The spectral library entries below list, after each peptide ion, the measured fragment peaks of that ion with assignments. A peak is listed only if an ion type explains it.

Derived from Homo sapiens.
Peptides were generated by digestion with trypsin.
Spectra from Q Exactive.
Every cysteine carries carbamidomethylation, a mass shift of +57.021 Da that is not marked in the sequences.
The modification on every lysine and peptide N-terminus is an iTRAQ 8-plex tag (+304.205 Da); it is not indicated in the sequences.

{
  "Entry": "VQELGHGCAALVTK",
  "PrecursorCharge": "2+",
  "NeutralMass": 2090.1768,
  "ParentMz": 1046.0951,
  "peak_mz": [110.072, 376.284, 404.278, 451.316, 532.336, 552.362, 593.303, 628.821, 633.388, 651.433, 661.380, 664.339, 774.463, 831.482, 940.543, 968.544, 1123.650, 1327.675],
  "I": [34.23, 21.40, 100.00, 53.21, 48.07, 51.64, 22.27, 37.54, 17.68, 23.02, 78.07, 59.53, 32.79, 31.02, 14.19, 22.83, 20.97, 16.22],
  "ion": ["immonium H", "a1", "b1", "y1", "b2", "y2", "b8(2+)", "b9(2+)", "a3", "y3", "b3", "b10(2+)", "b4", "b5", "a6", "b6", "y8", "b10"]
}
Probability correct: 0.99

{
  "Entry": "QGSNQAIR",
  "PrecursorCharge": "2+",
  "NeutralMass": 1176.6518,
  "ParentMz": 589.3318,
  "peak_mz": [112.087, 158.092, 175.119, 305.210, 433.267, 580.822, 745.394, 819.424, 890.460],
  "I": [12.34, 20.38, 100.00, 17.26, 41.16, 13.61, 60.79, 15.11, 16.67],
  "ion": ["immonium R-17", "y1-17", "y1", "whole tag", "b1", "parent-17(2+)", "y7", "b5", "b6"]
}
Probability correct: 0.98

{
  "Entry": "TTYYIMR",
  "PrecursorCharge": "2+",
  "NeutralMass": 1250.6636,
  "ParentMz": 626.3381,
  "peak_mz": [136.076, 158.092, 175.119, 289.133, 419.243, 428.183, 507.305, 582.308, 670.366, 745.369, 833.434, 846.416],
  "I": [87.35, 19.72, 100.00, 28.87, 12.31, 12.37, 11.71, 15.87, 32.76, 22.75, 26.56, 22.45],
  "ion": ["immonium Y", "y1-17", "y1", "y2-17", "y3", "int(TYY)", "b2", "y4", "b3", "y5", "b4", "y6"]
}
Probability correct: 0.99

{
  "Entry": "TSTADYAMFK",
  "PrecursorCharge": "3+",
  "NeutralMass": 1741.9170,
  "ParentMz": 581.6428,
  "peak_mz": [104.053, 136.076, 305.209, 406.256, 451.314, 475.276, 493.288, 576.326, 594.336, 598.383, 665.374, 729.424, 780.400, 943.464, 1014.498],
  "I": [17.10, 100.00, 11.63, 9.76, 56.01, 4.38, 5.52, 9.20, 7.23, 32.08, 7.02, 10.42, 69.38, 14.27, 11.64],
  "ion": ["immonium M", "immonium Y", "whole tag", "b1", "y1", "b2-18", "b2", "b3-18", "b3", "y2", "b4", "y3", "b5", "b6", "b7"]
}
Probability correct: 0.99

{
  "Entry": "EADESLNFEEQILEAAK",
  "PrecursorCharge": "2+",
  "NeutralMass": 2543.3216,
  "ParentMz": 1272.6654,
  "peak_mz": [305.209, 406.256, 434.253, 451.316, 505.288, 522.357, 593.393, 620.315, 722.432, 749.361, 818.381, 836.385, 949.465, 1063.523, 1339.648],
  "I": [39.64, 19.36, 93.27, 100.00, 24.37, 35.48, 34.92, 80.07, 21.58, 31.24, 17.43, 22.92, 10.45, 35.25, 14.83],
  "ion": ["whole tag", "a1", "b1", "y1", "b2", "y2", "y3", "b3", "y4", "b4", "b5-18", "b5", "b6", "b7", "b9"]
}
Probability correct: 0.99